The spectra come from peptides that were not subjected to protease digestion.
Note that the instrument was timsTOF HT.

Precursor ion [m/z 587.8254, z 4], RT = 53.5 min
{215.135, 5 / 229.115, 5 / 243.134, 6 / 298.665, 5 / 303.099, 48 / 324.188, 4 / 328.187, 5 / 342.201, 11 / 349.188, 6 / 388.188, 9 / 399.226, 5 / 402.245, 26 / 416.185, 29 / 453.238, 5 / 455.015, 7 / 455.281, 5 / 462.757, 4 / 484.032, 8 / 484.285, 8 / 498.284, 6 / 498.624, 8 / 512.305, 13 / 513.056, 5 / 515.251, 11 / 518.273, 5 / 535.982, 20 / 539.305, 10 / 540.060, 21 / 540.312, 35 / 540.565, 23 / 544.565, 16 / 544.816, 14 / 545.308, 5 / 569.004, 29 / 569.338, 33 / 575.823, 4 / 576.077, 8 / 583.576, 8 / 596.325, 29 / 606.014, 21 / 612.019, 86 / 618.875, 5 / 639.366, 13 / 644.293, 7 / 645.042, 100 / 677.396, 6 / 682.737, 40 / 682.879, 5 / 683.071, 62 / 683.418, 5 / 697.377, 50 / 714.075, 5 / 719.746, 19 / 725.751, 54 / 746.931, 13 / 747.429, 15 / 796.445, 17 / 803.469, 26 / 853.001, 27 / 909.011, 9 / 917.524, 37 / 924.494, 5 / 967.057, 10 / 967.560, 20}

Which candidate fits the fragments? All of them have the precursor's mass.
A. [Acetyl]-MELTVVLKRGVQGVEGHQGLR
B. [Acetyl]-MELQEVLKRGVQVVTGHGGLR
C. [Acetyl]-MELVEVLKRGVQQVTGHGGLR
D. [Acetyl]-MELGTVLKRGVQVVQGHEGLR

Choose C, [Acetyl]-MELVEVLKRGVQQVTGHGGLR. Matched fragment ions of the b and y series: 7 for A, 13 for B, 26 for C and 6 for D.

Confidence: 99%
What each peak is: y4 (402.25); y5 (539.31); y6 (596.33); y6^2+ (298.67); y7 (697.38); y7^2+ (349.19); y8 (796.45); y9 (924.49); y9^2+ (462.76); y13^2+ (682.88); y14^2+ (746.93); y14^3+ (498.28); y15^2+ (803.47); y15^3+ (535.98); y16^2+ (853.00); y16^3+ (569.00); y17^2+ (917.52); y17^3+ (612.02); y18^2+ (967.06); y18^3+ (645.04); y18^4+ (484.03); y19^3+ (682.74); y19^4+ (512.31); y20^3+ (725.75); y20^4+ (544.57); b2 (303.10); b3 (416.19); b4 (515.25); b5 (644.29); y10-NH3^2+ (518.27); y17-NH3^2+ (909.01); a3 (388.19); parent-NH3^4+ (583.58); internal EL (243.13); internal VEV (328.19); internal ELV (342.20); y18^4+ isotope (484.29); y20^4+ isotope (544.82); y16^3+ isotope (569.34); y19^3+ isotope (683.07); y14^2+ isotope (747.43); y18^2+ isotope (967.56)